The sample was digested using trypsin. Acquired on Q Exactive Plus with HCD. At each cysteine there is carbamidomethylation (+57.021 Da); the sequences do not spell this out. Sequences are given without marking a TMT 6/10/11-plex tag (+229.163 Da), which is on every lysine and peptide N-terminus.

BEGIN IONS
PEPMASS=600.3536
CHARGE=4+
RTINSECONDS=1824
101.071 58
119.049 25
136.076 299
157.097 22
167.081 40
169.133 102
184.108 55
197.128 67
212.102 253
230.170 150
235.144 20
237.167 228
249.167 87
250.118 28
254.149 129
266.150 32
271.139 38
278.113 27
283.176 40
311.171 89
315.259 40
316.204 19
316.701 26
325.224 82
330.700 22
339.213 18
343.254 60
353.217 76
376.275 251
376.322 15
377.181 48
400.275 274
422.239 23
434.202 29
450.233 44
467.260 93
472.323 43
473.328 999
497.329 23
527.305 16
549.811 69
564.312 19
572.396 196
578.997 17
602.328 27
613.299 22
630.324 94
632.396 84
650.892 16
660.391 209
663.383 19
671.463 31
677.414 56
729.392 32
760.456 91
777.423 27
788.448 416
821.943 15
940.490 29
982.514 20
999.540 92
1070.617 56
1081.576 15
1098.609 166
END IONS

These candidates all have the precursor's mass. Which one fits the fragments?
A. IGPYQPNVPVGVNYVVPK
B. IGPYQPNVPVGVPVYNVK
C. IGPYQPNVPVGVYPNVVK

IGPYQPNVPVGVNYVVPK, candidate A. Matched b and y ions by option: 13 for A, 9 for B and 9 for C.

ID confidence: secure
Peaks accounted for:
- imm. Q, 101.071
- imm. Y, 136.076
- VG internal, 157.097
- VP-CO internal, 169.133
- PN-CO internal, 184.108
- VP internal, 197.128
- PN internal, 212.102
- cleaved tag, 230.170
- y2 2+, 237.167
- NY-CO internal, 250.118
- PVG internal, 254.149
- GVN internal, 271.139
- NY internal, 278.113
- PNV internal, 311.171
- a1, 315.259
- b1, 343.254
- VPVG internal, 353.217
- y1, 376.275
- VNY internal, 377.181
- b2, 400.275
- GVNY internal, 434.202
- PVGVN internal, 467.260
- y2, 473.328
- b3, 497.329
- PNVPVG internal, 564.312
- y3, 572.396
- PVGVNY internal, 630.324
- a4, 632.396
- y10 2+, 650.892
- b4, 660.391
- y4, 671.463
- a5, 760.456
- b5, 788.448
- b7-NH3, 982.514
- b7, 999.540
- a8, 1070.617
- b8-NH3, 1081.576
- b8, 1098.609